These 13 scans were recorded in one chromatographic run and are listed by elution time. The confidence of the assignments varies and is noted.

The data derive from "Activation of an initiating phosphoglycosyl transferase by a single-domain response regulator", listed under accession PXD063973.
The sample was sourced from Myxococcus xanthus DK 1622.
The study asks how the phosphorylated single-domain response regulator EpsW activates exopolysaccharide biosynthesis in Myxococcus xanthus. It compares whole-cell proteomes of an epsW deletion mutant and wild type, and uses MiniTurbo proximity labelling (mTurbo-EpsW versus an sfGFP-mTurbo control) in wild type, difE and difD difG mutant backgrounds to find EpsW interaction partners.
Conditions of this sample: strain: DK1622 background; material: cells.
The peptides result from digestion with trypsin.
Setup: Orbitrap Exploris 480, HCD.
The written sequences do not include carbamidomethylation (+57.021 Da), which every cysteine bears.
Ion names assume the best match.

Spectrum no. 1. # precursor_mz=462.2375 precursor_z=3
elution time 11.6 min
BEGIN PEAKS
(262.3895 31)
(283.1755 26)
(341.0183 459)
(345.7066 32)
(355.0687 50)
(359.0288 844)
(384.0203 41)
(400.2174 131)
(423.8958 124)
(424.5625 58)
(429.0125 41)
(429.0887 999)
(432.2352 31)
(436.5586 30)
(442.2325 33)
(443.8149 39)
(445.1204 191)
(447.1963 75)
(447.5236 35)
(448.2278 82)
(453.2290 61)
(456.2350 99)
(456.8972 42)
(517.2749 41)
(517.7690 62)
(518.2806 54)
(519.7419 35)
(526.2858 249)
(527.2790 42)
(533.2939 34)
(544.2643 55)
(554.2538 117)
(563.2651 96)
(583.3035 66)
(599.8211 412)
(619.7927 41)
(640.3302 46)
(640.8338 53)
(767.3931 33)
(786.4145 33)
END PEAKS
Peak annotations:
  533.29 y5
  526.29 y9^2
  599.82 y10^2
  400.22 y10^3
  423.90 y11^3
  519.74 b9^2
  517.77 y9-NH3^2
  554.25 b10-H2O^2
  456.24 prec-H2O^3
  432.24 int(FQR)
Best candidate: N[Deamidated]AFQRPHGESIK
Conf.: probable
Theoretical neutral mass: 1383.6895 Da
Share of listed intensity explained: 26%
Taxon: Myxococcus xanthus

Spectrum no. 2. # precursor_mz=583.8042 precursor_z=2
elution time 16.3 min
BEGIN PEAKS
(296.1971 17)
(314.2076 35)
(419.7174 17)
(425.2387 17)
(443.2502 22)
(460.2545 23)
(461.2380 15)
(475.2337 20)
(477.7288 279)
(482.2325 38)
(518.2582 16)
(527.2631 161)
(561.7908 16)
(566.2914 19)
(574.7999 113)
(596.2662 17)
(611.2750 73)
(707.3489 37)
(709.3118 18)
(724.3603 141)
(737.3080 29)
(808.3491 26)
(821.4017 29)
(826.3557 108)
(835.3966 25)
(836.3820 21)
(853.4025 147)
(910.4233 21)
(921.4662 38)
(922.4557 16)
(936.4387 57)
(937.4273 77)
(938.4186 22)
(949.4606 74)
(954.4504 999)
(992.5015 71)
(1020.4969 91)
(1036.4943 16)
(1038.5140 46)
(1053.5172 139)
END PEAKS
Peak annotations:
  460.25 y4
  611.28 y5
  724.36 y6
  853.40 y7
  954.45 y8
  477.73 y8^2
  1053.52 y9
  527.26 y9^2
  314.21 b3
  443.25 b4
  821.40 b7
  949.46 b8
  1020.50 b9
  835.40 y7-H2O
  836.38 y7-NH3
  936.44 y8-H2O
  937.43 y8-NH3
  1036.49 y9-NH3
  518.26 y9-H2O^2
  296.20 b3-H2O
  425.24 b4-H2O
  921.47 a8
  992.50 a9
  574.80 prec-H2O^2
Best candidate: LVTELENQAK with a sodium ion in place of a proton (+21.982 Da) (unlocalised)
Conf.: probable
Taxon: Myxococcus xanthus

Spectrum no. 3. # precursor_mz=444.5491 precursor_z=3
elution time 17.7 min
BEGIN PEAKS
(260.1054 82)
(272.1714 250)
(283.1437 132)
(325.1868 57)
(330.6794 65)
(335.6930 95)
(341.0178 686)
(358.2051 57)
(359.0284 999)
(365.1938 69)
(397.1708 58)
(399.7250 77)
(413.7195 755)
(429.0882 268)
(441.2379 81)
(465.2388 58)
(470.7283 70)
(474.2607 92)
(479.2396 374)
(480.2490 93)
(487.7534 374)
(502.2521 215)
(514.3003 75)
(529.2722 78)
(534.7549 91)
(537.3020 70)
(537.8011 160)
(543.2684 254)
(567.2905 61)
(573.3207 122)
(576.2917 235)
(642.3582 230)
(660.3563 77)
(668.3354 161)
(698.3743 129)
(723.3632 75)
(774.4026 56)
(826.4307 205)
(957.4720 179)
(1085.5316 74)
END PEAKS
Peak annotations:
  365.19 b3
  502.25 b4
  698.37 b6
  826.43 b7
  413.72 b7^2
  957.47 b8
  479.24 b8^2
  1085.53 b9
  543.27 b9^2
  470.73 b8-NH3^2
  534.75 b9-NH3^2
  474.26 a4
  325.19 int(PVQ)
Best candidate: LNHHPVQMQMP
Conf.: confident
Theoretical neutral mass: 1330.6274 Da
Share of listed intensity explained: 35%
Taxon: Myxococcus xanthus

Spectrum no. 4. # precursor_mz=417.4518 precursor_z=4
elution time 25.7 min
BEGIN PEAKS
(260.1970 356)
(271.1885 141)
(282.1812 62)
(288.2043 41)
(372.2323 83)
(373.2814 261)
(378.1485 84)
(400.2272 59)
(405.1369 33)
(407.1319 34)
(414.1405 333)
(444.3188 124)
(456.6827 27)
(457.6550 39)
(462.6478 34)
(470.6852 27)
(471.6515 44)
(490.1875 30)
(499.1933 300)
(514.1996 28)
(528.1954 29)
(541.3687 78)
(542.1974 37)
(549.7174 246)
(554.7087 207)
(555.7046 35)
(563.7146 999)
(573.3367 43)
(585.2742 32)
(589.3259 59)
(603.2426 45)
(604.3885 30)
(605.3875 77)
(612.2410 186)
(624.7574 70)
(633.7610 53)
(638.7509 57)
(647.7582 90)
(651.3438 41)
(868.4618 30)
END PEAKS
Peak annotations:
  260.20 y2
  373.28 y3
  444.32 y4
  541.37 y5
  271.19 y5^2
  282.18 int(PAI)
Best candidate: ALEGDTSDIGEPAILK with a calcium ion in place of two protons (+37.947 Da); the site is not settled
Conf.: possible

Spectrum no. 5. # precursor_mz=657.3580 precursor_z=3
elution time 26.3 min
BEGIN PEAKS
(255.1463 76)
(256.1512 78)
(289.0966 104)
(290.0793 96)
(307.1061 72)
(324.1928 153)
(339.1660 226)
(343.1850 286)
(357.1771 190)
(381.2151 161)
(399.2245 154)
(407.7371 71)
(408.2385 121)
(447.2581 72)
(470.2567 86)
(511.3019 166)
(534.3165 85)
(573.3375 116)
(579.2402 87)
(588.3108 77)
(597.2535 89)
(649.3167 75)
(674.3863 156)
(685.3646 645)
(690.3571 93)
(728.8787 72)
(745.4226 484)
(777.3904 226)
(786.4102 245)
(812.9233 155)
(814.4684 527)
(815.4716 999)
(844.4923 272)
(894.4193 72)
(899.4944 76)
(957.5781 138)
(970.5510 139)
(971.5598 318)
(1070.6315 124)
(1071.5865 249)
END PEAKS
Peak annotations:
  588.31 y5
  685.36 y6
  343.19 y6^2
  786.41 y7
  899.49 y8
Best candidate: GKELLSN[Deamidated]SGLAITPADNLR
Conf.: likely

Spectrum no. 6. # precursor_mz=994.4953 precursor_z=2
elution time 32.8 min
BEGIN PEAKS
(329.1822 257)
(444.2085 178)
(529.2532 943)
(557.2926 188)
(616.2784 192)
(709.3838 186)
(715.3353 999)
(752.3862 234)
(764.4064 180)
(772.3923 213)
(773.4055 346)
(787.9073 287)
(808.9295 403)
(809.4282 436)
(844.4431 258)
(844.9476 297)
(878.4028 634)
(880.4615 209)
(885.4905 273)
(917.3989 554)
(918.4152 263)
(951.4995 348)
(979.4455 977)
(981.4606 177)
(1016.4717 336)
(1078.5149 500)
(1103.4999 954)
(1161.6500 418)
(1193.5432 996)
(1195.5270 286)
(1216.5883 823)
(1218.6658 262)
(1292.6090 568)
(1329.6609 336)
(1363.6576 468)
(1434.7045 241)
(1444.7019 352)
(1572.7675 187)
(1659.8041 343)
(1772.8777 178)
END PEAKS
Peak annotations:
  616.28 y4
  715.34 y5
  917.40 y7
  1016.47 y8
  1103.50 y9
  1216.59 y10
  1329.66 y11
  1444.70 y12
  1572.77 y13
  1659.80 y14
  1772.88 y15
  329.18 b3
  772.39 b7
  444.21 int(LSQD)
Best candidate: SQLSQDILSVSDVYYDR
Conf.: probable
Theoretical neutral mass: 1986.9535 Da
Share of listed intensity explained: 36%
Taxon: Myxococcus xanthus

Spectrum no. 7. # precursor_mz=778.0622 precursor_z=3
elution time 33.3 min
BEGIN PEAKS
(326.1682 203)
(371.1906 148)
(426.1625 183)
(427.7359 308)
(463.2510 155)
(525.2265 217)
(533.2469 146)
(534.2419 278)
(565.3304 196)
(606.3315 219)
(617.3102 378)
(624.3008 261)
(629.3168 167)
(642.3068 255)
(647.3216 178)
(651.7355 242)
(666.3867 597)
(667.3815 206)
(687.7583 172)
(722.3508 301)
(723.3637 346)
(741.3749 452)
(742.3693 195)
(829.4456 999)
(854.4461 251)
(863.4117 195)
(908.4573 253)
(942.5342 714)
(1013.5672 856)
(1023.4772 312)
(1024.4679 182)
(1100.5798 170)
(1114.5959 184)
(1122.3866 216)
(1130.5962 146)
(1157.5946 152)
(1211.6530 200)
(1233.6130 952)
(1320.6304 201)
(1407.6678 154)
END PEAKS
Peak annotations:
  371.19 y4
  722.35 y7
  908.46 y9
  1023.48 y10
  1233.61 y12
  617.31 y12^2
  1320.63 y13
  1407.67 y14
  642.31 b6
  741.37 b7
  854.45 b8
  426.16 b4-H2O
  525.23 b5-H2O
  624.30 b6-H2O
  723.36 b7-H2O
  326.17 int(PLD)
Best candidate: EQGEVVVLASSPLDSVVDHPTPG
Conf.: probable
Theoretical neutral mass: 2331.1594 Da
Share of listed intensity explained: 41%
Taxon: Myxococcus xanthus

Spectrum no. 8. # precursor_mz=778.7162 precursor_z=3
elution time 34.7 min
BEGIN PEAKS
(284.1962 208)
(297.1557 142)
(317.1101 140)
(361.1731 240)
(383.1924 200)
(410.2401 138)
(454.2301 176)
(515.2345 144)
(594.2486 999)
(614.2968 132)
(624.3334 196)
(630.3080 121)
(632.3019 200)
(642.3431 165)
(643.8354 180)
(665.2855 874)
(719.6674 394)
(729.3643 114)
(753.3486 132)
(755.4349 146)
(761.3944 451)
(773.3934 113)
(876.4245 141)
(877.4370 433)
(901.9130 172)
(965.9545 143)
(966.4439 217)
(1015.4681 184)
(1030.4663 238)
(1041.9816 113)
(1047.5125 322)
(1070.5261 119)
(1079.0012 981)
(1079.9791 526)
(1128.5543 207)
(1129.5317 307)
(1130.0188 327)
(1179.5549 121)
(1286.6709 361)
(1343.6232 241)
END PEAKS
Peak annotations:
  594.25 y5
  665.29 y6
  877.44 y8
  1286.67 y13
  643.84 y13^2
  632.30 b6
  1343.62 b14
  614.30 b6-H2O
  284.20 int(VLA)
  297.16 int(PAAG)
  317.11 int(SND)
  383.19 int(DVPA)
  410.24 int(PAAGL)
Best candidate: GTCTLVSNDVPAAGLVLAGCAMR as its M+1 isotope
Conf.: likely
Next best: GTCTLVSN[Deamidated]DVPAAGLVLAGCAMR (unlikely)
Taxon: Myxococcus xanthus

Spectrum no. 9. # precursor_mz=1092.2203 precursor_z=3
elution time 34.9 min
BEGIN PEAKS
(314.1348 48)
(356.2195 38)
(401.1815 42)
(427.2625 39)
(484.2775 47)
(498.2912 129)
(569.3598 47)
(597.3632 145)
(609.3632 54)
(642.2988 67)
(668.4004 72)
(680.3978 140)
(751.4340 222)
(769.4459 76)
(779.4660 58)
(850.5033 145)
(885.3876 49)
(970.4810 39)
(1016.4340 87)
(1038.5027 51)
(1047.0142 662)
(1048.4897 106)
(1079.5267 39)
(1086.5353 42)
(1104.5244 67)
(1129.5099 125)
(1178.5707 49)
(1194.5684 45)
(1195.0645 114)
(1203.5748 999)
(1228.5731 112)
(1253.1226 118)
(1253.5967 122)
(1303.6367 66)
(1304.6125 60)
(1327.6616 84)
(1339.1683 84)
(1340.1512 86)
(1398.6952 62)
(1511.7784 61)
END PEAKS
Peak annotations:
  642.30 y5
  885.39 y7
  1016.43 y8
  1129.51 y9
  1228.57 y10
  1327.66 y11
  1398.70 y12
  1511.78 y13
  1047.01 y19^2
  1104.52 y20^2
  1203.57 y22^2
  1253.12 y23^2
  1303.64 y24^2
  1339.17 y25^2
  356.22 b3
  427.26 b4
  498.29 b5
  597.36 b6
  668.40 b7
  769.45 b8
  1038.50 y19-NH3^2
  1194.57 y22-H2O^2
  1195.06 y22-NH3^2
  751.43 b8-H2O
  850.50 b9-H2O
  314.13 int(PTD)
Best candidate: LLEAAVATVPTDPGPTNDLAVVLMQDNEHSR as its M+1 isotope
Conf.: confident
Theoretical neutral mass: 3272.6347 Da
Share of listed intensity explained: 80%
Taxon: Myxococcus xanthus

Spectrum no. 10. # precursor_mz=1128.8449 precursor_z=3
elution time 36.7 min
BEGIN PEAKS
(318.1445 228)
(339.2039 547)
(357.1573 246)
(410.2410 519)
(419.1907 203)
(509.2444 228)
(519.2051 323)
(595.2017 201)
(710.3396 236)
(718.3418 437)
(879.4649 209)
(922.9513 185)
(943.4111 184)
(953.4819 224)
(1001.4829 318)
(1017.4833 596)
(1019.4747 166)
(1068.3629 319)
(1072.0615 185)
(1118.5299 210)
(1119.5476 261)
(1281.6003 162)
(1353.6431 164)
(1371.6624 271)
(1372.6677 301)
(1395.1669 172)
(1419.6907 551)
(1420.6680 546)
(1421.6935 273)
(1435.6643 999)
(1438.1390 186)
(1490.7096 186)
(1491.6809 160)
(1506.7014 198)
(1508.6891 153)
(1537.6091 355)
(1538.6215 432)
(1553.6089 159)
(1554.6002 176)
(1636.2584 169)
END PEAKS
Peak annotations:
  1017.48 y10
  509.24 y10^2
  1118.53 y11
  1281.60 y12
  1435.66 y14
  718.34 y14^2
  1506.70 y15
  922.95 y18^2
  595.20 b6
  1537.61 b15
  953.48 y10-CH4SO
  1371.66 y14-CH4SO
  318.14 int(PGY)
  339.20 int(QLP)
  357.16 int(PMQ)
  410.24 int(PQIA)
  419.19 int(PGYT)
  1372.67 y14-CH4SO 13C
  1538.62 b15 13C
Best candidate: MMSGGMPGMGMPMQLPQIAPGYTPPM[Oxidation]GQAAMAK as its M+3 isotope
Conf.: possible
Next best: MMSGGMPGMGMPMQLPQIAPGYTPPMGQAAM[Oxidation]AK as its M+3 isotope (unlikely)
Taxon: Myxococcus xanthus

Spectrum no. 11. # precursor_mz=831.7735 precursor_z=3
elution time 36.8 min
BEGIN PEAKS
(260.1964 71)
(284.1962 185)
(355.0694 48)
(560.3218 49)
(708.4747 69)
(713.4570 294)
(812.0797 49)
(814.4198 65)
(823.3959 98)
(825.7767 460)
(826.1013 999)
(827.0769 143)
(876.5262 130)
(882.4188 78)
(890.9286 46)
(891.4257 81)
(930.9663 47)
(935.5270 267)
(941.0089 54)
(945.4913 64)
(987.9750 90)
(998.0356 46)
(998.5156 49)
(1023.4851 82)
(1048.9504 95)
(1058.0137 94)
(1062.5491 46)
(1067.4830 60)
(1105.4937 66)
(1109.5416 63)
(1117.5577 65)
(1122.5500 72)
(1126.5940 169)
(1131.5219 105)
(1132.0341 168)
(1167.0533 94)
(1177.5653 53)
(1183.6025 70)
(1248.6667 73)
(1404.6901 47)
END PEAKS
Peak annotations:
  260.20 y2
  713.46 y7
  876.53 y8
  560.32 y10^2
  941.01 y16^2
  998.04 y17^2
  1126.59 y19^2
  890.93 b14^2
  1117.56 b19^2
  882.42 b14-NH3^2
  825.78 prec-H2O^3
  826.10 prec-NH3^3
  891.43 b14^2 13C
Best candidate: QIEQNPWTLLEDKYPIGSVIK, carrying a sodium ion in place of a proton (+21.982 Da) at an undetermined site
Conf.: possible

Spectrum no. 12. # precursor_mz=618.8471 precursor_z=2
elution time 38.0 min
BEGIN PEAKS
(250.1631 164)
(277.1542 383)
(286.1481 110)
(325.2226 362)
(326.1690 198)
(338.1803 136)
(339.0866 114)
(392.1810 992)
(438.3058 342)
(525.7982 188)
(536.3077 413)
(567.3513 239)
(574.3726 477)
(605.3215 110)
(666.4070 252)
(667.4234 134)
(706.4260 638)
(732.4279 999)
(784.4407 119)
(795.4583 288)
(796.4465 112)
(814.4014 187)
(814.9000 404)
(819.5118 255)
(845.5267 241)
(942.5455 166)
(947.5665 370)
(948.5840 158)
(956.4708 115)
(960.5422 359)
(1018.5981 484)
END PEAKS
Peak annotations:
  536.31 y4
  732.43 y6
  960.54 y8
  277.15 b2
  392.18 b3
  325.22 int(PVK)
  326.17 int(DLP)
  438.31 int(LPVK)
  567.35 int(PVKLE)
Best candidate: YIDLPVKLEF
Conf.: likely

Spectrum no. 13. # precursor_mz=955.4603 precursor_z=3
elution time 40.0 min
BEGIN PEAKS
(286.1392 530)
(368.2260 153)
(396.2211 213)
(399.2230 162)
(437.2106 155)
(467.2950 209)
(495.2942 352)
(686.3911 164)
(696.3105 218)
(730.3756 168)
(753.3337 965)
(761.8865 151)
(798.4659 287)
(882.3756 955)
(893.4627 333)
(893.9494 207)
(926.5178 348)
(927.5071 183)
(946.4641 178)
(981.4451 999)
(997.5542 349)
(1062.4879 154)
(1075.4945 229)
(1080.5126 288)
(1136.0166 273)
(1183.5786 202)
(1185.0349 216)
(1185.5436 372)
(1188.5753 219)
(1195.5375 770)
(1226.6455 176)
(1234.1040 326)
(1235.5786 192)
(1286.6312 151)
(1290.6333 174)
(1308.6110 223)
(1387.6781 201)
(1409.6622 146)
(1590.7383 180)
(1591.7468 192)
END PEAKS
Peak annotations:
  730.38 y6
  946.46 y8
  1075.49 y9
  1188.58 y10
  1590.74 y14
  1185.03 y21^2
  396.22 b5
  495.29 b6
  1387.68 y26-H2O^2
  368.23 a5
  467.30 a6
  1185.54 y21^2 13C
  1591.75 y14 13C
Best candidate: AGGPLVVFDCASVSDSLIESELFGHEK as its M+1 isotope
Conf.: probable
Theoretical neutral mass: 2862.3746 Da
Share of listed intensity explained: 24%
Taxon: Myxococcus xanthus